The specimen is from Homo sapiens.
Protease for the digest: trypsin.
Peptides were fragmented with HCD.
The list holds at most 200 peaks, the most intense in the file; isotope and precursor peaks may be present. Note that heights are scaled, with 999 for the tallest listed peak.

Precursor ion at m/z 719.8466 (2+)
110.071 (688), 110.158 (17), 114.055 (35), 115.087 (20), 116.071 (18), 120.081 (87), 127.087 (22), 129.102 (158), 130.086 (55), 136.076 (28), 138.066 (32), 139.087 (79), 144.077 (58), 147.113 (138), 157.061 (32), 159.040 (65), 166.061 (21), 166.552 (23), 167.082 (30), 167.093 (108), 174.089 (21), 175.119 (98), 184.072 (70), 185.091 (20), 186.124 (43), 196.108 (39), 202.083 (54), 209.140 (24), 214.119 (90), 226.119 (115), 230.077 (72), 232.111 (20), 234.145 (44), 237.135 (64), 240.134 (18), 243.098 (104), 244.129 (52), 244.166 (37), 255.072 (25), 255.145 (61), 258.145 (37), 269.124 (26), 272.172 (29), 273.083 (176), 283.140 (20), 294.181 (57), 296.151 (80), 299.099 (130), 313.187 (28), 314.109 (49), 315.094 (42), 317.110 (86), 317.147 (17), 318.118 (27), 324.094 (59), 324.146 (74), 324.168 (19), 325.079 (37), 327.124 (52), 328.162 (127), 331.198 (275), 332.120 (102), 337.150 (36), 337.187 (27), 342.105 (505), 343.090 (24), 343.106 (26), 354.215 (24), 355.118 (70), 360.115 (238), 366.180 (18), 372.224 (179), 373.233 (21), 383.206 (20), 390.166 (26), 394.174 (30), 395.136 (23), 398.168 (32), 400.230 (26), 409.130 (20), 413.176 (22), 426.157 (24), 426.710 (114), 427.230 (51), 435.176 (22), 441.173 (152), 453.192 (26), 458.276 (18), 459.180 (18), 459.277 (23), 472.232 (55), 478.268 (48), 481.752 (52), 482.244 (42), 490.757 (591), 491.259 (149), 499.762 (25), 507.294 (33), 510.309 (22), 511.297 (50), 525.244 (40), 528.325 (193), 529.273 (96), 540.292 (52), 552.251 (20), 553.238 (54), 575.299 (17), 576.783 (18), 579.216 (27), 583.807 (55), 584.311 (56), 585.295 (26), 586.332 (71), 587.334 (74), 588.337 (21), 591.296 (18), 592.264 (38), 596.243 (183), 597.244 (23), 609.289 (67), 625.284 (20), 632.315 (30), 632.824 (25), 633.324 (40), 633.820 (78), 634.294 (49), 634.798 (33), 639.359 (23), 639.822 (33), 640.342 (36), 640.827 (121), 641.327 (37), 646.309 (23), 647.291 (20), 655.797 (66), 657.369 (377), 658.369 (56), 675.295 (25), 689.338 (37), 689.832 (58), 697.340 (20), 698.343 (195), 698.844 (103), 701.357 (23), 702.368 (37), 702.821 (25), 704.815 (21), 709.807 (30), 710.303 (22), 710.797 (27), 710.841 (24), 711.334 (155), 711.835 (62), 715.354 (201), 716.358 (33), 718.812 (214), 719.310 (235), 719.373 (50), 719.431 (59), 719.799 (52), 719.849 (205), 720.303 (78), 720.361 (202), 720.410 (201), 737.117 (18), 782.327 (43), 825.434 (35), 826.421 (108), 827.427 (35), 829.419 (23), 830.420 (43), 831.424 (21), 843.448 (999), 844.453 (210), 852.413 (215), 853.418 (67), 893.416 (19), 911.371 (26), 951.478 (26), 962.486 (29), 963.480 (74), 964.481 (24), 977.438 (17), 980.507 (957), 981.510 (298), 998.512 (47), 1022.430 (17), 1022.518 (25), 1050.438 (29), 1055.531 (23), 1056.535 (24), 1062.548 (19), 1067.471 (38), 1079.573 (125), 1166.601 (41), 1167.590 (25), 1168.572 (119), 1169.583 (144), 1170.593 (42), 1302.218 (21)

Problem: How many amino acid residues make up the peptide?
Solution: Residue count: 11.

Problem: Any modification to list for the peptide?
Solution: Modified: yes (carbamylation on the N-terminus).

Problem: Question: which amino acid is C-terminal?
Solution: Residue: lysine (K).

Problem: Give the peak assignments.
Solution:
- y1 +K, 147.113
- y3 +PQ, 372.224
- y4 +R, 528.325
- y5 +E, 657.369
- y6 +W, 843.448
- y7 +H, 980.507
- y7++, 490.757
- y8 +V, 1079.573
- y8++, 540.292
- y9 +S, 1166.601
- y9++, 583.807
- y10++ +N, 640.827
- b1 +(carb)-D, 159.040
- b2 +N, 273.083
- b3 +S, 360.115
- b4 +V, 459.180
- b5 +H, 596.243
- b6 +W, 782.327
- b7 +E, 911.371
- b8 +R, 1067.471
- y1-H2O, 129.102
- y1-NH3, 130.086
- y2-NH3, 258.145
- y3-H2O, 354.215
- y4-NH3, 511.297
- y5-H2O, 639.359
- y5-NH3, 640.342
- y6-H2O, 825.434
- y6-NH3, 826.421
- y7-NH3, 963.480
- y7-H2O++, 481.752
- y7-NH3++, 482.244
- y8-NH3, 1062.548
- y9-NH3++, 575.299
- y10-NH3++, 632.315
- b2-H2O, 255.072
- b3-H2O, 342.105
- b3-NH3, 343.090
- b4-H2O, 441.173
- b5-NH3, 579.216
- b8-NH3, 1050.438
- a3, 332.120
- precursor-H2O++, 710.841
- precursor-NH3++, 711.334
- precursor++, 719.849
- int. NS-CO, 174.089
- int. NS-H2O, 184.072
- int. NS, 202.083
- int. VH-CO, 209.140
- int. PQ, 226.119
- int. VH, 237.135
- int. HW-CO, 296.151
- int. HW, 324.146
- int. SVH, 324.168
- int. ERP, 383.206
- int. HWE-H2O, 435.176
- int. HWE, 453.192
- int. WER, 472.232
- int. HWER, 609.289
- Imm-H, 110.071
- b3-H2O iso1, 343.106
- y7++ iso1, 491.259
- y9++ iso1, 584.311
- b5 iso1, 597.244
- y10++ iso1, 641.327
- y5 iso1, 658.369
- precursor-NH3++ iso1, 711.835
- y6-NH3 iso1, 827.427
- y6 iso1, 844.453
- y7-NH3 iso1, 964.481
- y7 iso1, 981.510

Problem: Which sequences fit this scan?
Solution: (carb)-DNSVHWERPQK
Chance of being right: 0.99

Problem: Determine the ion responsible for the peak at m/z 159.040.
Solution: It is b1 at m/z 159.040: the first residue (D), charge 1+.